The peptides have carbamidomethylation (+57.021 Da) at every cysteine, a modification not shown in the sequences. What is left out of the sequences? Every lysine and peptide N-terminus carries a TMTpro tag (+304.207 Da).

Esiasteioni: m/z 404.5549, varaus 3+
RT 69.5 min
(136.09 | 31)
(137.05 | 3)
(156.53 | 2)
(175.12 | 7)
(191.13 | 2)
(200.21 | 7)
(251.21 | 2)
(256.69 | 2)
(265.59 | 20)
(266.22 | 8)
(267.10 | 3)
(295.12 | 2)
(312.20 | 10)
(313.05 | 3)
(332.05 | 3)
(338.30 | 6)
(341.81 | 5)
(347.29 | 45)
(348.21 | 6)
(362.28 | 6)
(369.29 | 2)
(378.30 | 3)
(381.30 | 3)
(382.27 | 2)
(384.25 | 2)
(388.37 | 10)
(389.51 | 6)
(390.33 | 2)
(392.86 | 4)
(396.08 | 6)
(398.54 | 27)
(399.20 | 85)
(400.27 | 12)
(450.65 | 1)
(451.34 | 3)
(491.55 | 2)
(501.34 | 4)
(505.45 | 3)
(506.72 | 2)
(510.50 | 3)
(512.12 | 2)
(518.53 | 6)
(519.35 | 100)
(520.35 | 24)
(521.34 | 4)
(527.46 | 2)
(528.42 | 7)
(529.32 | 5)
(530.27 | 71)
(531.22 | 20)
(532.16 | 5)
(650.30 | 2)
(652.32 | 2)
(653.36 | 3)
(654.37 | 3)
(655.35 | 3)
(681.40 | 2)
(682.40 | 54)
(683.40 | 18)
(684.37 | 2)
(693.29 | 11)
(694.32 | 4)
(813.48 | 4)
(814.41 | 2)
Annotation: 175.12 (y1), 312.20 (y2), 399.20 (y3), 530.27 (y4), 265.59 (y4++), 693.29 (y5), 347.29 (y5++), 682.40 (b3), 813.48 (b4), 501.34 (b2-H2O), 378.30 (a1), 519.35 (b2 or b6++), 136.09 (Y immonium), 400.27 (y3 isotope), 531.22 (y4 isotope), 683.40 (b3 isotope), 694.32 (y5 isotope), 814.41 (b4 isotope)
Hits: {"TLYMSHR": "99%"}
Share of listed intensity explained: 71%
Cleavages seen: 5 of 6
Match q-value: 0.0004
Source protein: Extended synaptotagmin-1 (ESYT1, Q9BSJ8)
Taxon: Homo sapiens
Stretches of unproven order: T1-L2

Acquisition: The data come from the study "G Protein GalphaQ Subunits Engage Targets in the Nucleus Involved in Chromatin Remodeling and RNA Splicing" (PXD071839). Sample from Homo sapiens. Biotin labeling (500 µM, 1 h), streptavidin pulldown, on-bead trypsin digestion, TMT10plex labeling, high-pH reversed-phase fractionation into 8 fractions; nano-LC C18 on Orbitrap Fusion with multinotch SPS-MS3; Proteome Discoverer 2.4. Enzyme: trypsin. Peptides were fragmented with CID and the spectra were recorded on Orbitrap Fusion. Fragment tolerance: 0.5 m/z.